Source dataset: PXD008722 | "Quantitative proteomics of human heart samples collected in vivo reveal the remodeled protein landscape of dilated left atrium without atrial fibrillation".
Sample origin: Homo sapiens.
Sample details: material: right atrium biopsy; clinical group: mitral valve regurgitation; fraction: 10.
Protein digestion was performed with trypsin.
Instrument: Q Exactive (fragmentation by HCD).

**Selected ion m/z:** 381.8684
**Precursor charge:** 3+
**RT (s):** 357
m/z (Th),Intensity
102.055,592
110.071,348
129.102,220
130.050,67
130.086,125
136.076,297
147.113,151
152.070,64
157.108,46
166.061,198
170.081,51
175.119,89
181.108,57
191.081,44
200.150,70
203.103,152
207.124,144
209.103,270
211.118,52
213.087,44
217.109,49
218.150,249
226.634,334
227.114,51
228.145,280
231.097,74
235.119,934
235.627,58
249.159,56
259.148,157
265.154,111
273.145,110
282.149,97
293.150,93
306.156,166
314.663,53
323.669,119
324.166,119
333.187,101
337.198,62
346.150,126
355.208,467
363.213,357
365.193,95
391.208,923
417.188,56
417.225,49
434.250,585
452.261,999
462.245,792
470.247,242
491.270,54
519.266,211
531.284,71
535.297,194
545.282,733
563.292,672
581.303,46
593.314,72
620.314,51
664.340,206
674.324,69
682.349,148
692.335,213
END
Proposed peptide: RAYATEPHAK - firm, 99%
Modifications: none
Monoisotopic mass: 1142.5833 Da
Mass error: +0.1 ppm
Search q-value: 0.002
Precursor neutral mass: 1142.583 Da
Cleavage: one end was not made by the enzyme
Labelled peaks: [(102.055, "imm E"), (110.071, "imm H"), (129.102, "y1-H2O"), (130.086, "y1-NH3"), (136.076, "imm Y"), (147.113, "y1"), (181.108, "int HA-CO"), (200.150, "a2"), (203.103, "int TE-CO"), (207.124, "int PH-CO"), (209.103, "int HA"), (211.118, "b2-NH3"), (213.087, "int TE-H2O"), (218.150, "y2"), (226.634, "y4²⁺"), (228.145, "b2"), (231.097, "int TE"), (235.119, "int PH"), (273.145, "b5-H2O²⁺"), (282.149, "b5²⁺"), (306.156, "y8³⁺"), (337.198, "y3-H2O"), (355.208, "y3"), (363.213, "a3"), (391.208, "b3"), (434.250, "y4-H2O"), (452.261, "y4"), (462.245, "b4"), (535.297, "a5"), (545.282, "b5-H2O"), (563.292, "b5"), (581.303, "y5"), (664.340, "y6-H2O"), (674.324, "b6-H2O"), (682.349, "y6"), (692.335, "b6")]